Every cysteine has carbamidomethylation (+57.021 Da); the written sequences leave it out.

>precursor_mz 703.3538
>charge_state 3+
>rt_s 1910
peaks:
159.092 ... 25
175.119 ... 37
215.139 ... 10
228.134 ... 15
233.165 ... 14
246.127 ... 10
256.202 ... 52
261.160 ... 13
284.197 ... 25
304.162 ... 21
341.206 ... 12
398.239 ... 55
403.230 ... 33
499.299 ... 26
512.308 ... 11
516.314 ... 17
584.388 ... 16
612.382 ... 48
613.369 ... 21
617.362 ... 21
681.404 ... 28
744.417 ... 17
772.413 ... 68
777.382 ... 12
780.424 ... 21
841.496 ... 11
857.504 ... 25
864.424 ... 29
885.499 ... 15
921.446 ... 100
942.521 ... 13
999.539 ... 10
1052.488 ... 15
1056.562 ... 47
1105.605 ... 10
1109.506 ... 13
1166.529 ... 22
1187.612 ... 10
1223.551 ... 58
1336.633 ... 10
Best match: RGLATLCIGGGMGCSTIVER [very high]
Monoisotopic mass: 2107.0336 Da
Share of listed intensity explained: 68%
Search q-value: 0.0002
Neutral mass: 2107.040 Da
Explained peaks: 175.119 [y1 +R], 304.162 [y2 +E], 403.230 [y3 +V], 516.314 [y4 +I], 617.362 [y5 +T], 864.424 [y7 +CS], 921.446 [y8 +G], 1052.488 [y9 +M], 1109.506 [y10 +G], 1166.529 [y11 +G], 1223.551 [y12 +G], 1336.633 [y13 +I], 499.299 [b5], 612.382 [b6 +L], 772.413 [b7 +C], 885.499 [b8 +I], 942.521 [b9 +G], 999.539 [b10 +G], 1056.562 [b11 +G], 1187.612 [b12 +M], 584.388 [a6], 744.417 [a7], 857.504 [a8], 215.139 [int. TL], 228.134 [int. IGG]

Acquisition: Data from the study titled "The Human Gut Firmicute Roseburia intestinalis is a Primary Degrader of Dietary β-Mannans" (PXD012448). Taxonomy: Roseburia intestinalis L1-82. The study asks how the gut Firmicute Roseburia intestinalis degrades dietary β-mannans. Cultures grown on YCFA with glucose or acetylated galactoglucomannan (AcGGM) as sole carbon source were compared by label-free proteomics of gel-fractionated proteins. Recorded for this sample: strain: L1-82; genome: PRJNA30005; medium: YCFA with 0.5% acetylated galactoglucomannan; time: mid-exponential phase. Enzyme: trypsin. Tandem mass spectra were obtained on Q Exactive by means of HCD fragmentation.